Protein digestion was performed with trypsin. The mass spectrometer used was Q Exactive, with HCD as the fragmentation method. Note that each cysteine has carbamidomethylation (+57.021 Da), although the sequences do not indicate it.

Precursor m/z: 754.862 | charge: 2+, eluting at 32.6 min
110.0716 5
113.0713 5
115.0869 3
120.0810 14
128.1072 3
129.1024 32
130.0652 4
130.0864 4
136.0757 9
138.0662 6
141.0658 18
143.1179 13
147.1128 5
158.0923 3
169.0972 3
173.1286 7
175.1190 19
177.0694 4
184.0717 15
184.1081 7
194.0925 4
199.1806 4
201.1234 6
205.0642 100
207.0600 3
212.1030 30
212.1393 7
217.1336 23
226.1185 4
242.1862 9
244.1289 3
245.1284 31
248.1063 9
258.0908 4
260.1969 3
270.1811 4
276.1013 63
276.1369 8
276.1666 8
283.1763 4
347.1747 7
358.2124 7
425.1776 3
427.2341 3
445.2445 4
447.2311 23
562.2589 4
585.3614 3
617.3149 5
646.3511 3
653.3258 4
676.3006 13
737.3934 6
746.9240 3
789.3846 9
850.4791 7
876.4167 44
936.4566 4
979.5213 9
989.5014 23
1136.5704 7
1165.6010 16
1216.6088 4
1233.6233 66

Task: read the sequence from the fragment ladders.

With m/z 754.862 and charge 2+, the precursor has a neutral mass of 1507.709 Da.

Series: y; read from: C-terminus; start: water plus a proton (19.018):
y1 175.1190: +156.1012 = R
y(n) 447.2311: +272.1121 = a gap (residues unknown)
y(n) 562.2589: +115.0278 = D
y(n) 676.3006: +114.0417 = N
y(n) 789.3846: +113.0840 = L/I
y(n) 876.4167: +87.0321 = S
y(n) 989.5014: +113.0847 = L/I
y(n) 1136.5704: +147.0690 = F
y(n) 1233.6233: +97.0529 = P
MH+ minus the last y ion: 275.09 = a gap consistent with M(+15.99) + Q

Here is the b series, read from the N-terminus and starting from a proton (1.007):
b2 205.0642: +204.0569 = a gap consistent with G + M(+15.99)
b3 276.1013: +71.0371 = A

Combined: <204.0569>APFLSLND<272.1121>R. These steps give only the mass of each gap. L is written for L/I.

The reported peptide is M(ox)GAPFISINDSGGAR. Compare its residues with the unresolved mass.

- M(ox)G: calculated 204.057, observed 204.0569
- SGGA: calculated 272.112, observed 272.1121
Total: 1507.709 Da calculated, 1507.709 Da from the precursor.

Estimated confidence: 99%
Fragment ions: 175.1190: y1, 447.2311: y5, 562.2589: y6, 676.3006: y7, 789.3846: y8, 876.4167: y9, 989.5014: y10, 1136.5704: y11, 1233.6233: y12, 617.3149: y12(2+), 205.0642: b2, 276.1013: b3, 158.0923: y1-NH3, 141.0658: b2-CH4SO, 212.1030: b3-CH4SO, 258.0908: b3-H2O, 177.0694: a2, 248.1063: a3, 169.0972: internal AP, 173.1286: internal IS-CO, 201.1234: internal IS, 217.1336: internal PF-CO, 226.1185: internal GAP, 245.1284: internal PF, 358.2124: internal PFI, 445.2445: internal PFIS, 120.0810: immonium F